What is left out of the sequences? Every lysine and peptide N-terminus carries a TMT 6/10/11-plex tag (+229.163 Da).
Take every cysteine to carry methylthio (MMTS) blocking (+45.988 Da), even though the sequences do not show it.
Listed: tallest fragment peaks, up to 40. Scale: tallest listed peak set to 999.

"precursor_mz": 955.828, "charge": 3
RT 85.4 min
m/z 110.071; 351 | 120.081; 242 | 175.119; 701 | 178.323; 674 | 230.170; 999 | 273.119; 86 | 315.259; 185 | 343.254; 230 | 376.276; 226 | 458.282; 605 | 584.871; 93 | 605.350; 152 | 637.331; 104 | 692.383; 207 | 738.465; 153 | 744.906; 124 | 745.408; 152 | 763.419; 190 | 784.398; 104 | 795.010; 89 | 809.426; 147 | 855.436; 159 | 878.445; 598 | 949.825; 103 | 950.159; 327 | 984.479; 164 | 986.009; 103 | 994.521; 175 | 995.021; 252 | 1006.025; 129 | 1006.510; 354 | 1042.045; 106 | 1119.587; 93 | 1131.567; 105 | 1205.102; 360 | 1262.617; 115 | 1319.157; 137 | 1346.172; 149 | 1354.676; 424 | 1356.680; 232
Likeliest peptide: IDFSADQIEEFKEAFSLFDR (secure)
Molecular formula: C126[13C]8H199N27[15N]2O40
Theoretical neutral mass: 2864.4638 Da
Cleavages seen: 15 of 19
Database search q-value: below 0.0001
Protein: Myosin light chain 4 (Myl4, P09541)
Protein positions: 42-61
Protein's organism: Mus musculus
Observed mass: 2864.462 Da
Interpreted peaks: 120.081 -> immonium F, 175.119 -> y1, 230.170 -> intact tag, 273.119 -> y2-NH3, 315.259 -> a1, 343.254 -> b1, 458.282 -> b2, 605.350 -> b3, 637.331 -> y5, 692.383 -> b4, 744.906 -> y10^2, 745.408 -> b5-H2O, 763.419 -> b5, 784.398 -> y6, 809.426 -> y11^2, 855.436 -> y7, 878.445 -> b6, 949.825 -> prec-H2O^3, 950.159 -> prec-NH3^3, 984.479 -> y8, 986.009 -> y14-NH3^2, 994.521 -> y14^2, 995.021 -> y14^2+i, 1006.025 -> b13^2, 1006.510 -> b7, 1119.587 -> b8, 1346.172 -> b19^2

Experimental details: Source species: Mus musculus. The sample: strain: C57BL/6J; material: quadriceps muscle; extract: TiO2 phosphopeptide enrichment (acetyl-lysine flow-through); sex: male; mixed groups: young, aged, aged + Corylin, pooled reference. Proteins were proteolysed with trypsin. Note that the instrument was Orbitrap Fusion Lumos.